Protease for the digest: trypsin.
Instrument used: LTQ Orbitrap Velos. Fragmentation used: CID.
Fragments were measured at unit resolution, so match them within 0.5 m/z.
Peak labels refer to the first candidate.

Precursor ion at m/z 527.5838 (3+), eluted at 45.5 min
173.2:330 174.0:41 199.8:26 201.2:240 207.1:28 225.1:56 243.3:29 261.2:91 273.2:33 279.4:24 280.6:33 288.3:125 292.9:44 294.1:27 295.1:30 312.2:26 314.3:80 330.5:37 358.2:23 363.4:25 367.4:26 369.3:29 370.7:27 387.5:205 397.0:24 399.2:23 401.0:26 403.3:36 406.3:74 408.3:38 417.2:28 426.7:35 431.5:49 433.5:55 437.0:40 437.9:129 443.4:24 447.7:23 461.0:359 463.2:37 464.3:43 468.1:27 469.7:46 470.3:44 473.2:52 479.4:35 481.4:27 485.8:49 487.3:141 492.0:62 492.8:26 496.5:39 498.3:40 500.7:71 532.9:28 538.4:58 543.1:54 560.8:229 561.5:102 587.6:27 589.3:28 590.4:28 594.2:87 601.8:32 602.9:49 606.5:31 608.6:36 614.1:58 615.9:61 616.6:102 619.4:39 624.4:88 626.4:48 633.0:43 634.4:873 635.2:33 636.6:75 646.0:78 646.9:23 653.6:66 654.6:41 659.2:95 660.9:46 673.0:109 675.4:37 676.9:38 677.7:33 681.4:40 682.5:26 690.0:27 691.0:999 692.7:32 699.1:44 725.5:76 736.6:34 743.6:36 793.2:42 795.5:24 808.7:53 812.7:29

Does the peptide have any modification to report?
Yes, the peptide bears oxidation on M5.

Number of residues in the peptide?
The peptide has 14 residues.

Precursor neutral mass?
Take the m/z, subtract 1.00728, multiply what remains by 3, and you get 1579.730 Da.

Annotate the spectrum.
* 406.3 = y4
* 261.2 = y5++
* 387.5 = y7++
* 437.9 = y8++
* 487.3 = y9++
* 560.8 = y10++
* 634.4 = y11++
* 691.0 = y12++
* 461.0 = y12+++
* 201.2 = b2
* 314.3 = b3
* 173.2 = a2

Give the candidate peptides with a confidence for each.
SLLFM(ox)VTHDDGSSR [almost certain]